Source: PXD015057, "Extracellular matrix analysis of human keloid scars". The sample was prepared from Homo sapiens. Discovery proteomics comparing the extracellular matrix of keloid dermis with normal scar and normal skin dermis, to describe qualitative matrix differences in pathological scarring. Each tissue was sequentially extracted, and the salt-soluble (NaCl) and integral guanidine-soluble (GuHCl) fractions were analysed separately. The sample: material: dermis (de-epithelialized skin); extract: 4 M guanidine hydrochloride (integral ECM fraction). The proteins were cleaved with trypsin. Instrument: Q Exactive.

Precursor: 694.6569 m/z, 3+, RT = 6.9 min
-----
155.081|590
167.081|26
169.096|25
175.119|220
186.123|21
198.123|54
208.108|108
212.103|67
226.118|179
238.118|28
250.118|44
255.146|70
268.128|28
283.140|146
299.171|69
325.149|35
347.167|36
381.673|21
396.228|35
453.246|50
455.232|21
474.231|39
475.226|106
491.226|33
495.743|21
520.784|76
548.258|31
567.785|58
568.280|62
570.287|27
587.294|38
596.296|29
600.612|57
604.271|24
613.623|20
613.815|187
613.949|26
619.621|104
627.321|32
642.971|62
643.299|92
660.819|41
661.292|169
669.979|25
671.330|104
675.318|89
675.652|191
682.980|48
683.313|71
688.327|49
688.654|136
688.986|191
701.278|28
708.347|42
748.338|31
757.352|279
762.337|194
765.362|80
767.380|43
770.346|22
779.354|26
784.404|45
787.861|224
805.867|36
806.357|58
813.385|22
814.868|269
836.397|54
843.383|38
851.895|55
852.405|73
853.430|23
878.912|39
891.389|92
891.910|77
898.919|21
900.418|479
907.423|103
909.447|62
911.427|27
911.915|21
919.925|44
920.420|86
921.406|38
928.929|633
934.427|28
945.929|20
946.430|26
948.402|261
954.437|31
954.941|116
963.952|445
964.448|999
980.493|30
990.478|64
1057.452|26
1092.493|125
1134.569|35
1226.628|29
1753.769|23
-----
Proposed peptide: unknown